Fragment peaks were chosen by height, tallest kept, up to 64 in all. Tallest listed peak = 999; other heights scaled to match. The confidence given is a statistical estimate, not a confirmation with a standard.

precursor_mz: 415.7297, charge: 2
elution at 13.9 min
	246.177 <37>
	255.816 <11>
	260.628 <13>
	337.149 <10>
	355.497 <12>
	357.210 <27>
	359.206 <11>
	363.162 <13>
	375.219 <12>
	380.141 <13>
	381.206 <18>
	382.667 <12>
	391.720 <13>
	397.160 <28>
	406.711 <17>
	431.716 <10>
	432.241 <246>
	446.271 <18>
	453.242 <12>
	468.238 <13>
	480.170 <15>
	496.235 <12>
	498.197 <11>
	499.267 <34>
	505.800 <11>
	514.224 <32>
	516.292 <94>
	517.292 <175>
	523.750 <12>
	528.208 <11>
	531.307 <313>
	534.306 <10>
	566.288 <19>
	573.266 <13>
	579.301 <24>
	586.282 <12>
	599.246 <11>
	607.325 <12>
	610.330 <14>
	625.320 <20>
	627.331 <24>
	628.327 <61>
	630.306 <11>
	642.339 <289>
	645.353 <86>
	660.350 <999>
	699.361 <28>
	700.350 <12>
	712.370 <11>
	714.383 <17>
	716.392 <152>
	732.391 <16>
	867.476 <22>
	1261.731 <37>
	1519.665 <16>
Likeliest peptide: GIEVGEVK, confident, 99%
Modified residues: none | Molecular formula: C36H63N9O13 | Error: -11.6 ppm | Bonds covered: 5 of 7 | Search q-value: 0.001 | Protein: Dihydrolipoyl dehydrogenase (PDIGIT_LOCUS8031, A0A9W4XRK9) | Residues: 113-120 | Organism: Periconia digitata | Order taken from the database: G1-I2, V7-K8
Matched peaks:
	246.177 <37> <y2>
	255.816 <11> <unassigned>
	260.628 <13> <unassigned>
	337.149 <10> <unassigned>
	355.497 <12> <unassigned>
	357.210 <27> <y3-H2O>
	359.206 <11> <unassigned>
	363.162 <13> <unassigned>
	375.219 <12> <y3>
	380.141 <13> <unassigned>
	381.206 <18> <b4-H2O>
	382.667 <12> <unassigned>
	391.720 <13> <unassigned>
	397.160 <28> <unassigned>
	406.711 <17> <unassigned>
	431.716 <10> <unassigned>
	432.241 <246> <y4>
	446.271 <18> <unassigned>
	453.242 <12> <unassigned>
	468.238 <13> <unassigned>
	480.170 <15> <unassigned>
	496.235 <12> <unassigned>
	498.197 <11> <unassigned>
	499.267 <34> <unassigned>
	505.800 <11> <unassigned>
	514.224 <32> <unassigned>
	516.292 <94> <unassigned>
	517.292 <175> <unassigned>
	523.750 <12> <unassigned>
	528.208 <11> <unassigned>
	531.307 <313> <y5>
	534.306 <10> <unassigned>
	566.288 <19> <unassigned>
	573.266 <13> <unassigned>
	579.301 <24> <unassigned>
	586.282 <12> <unassigned>
	599.246 <11> <unassigned>
	607.325 <12> <unassigned>
	610.330 <14> <unassigned>
	625.320 <20> <unassigned>
	627.331 <24> <unassigned>
	628.327 <61> <unassigned>
	630.306 <11> <unassigned>
	642.339 <289> <y6-H2O>
	645.353 <86> <unassigned>
	660.350 <999> <y6>
	699.361 <28> <unassigned>
	700.350 <12> <unassigned>
	712.370 <11> <unassigned>
	714.383 <17> <unassigned>
	716.392 <152> <unassigned>
	732.391 <16> <unassigned>
	867.476 <22> <unassigned>
	1261.731 <37> <unassigned>
	1519.665 <16> <unassigned>

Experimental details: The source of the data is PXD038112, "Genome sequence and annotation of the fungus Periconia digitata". Origin (species): Periconia digitata. Sample details: strain: Y3 (CNCM I-4278); material: mycelium. The proteins underwent trypsin digestion. Instrument used: timsTOF Pro.